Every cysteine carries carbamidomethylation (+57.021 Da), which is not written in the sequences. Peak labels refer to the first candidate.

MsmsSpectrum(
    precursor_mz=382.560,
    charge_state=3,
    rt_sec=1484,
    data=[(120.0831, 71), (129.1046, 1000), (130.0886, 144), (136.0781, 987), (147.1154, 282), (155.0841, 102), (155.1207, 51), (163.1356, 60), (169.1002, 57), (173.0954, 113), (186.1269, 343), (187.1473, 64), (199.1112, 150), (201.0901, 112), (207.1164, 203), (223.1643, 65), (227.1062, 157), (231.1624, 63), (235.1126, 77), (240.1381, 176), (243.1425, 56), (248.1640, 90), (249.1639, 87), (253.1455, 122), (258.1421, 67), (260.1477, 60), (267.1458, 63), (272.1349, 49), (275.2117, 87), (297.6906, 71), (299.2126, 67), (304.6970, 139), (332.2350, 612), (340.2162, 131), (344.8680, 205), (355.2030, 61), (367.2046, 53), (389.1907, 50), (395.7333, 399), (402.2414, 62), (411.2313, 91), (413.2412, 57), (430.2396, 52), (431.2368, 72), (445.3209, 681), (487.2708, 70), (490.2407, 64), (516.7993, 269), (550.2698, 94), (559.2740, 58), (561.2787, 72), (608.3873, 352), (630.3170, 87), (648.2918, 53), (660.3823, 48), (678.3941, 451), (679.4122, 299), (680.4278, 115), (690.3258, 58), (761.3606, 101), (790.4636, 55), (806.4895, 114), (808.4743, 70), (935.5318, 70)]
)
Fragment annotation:
147.1154,y1+
248.1640,y2+
411.2313,y3+
678.3941,y6+
806.4895,y7+
935.5318,y8+
516.7993,y9++
344.8680,y9+++
129.1046,y1-H2O+
130.0886,y1-NH3+
660.3823,y6-H2O+
355.2030,PEK internal
431.2368,PAVY internal
136.0781,Imm-Y
Sequence: LPEKPAVYTK
Match probability: 0.99
Mods: none
Elemental formula: C54H88N12O15
Calculated mass: 1144.6492 Da
Source protein: Kallikrein-2 (KLK2, P20151)
Location: 236-245
Order not fixed by the main ion series: P5-V7

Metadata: This sample is of Homo sapiens origin. Fragmented using HCD.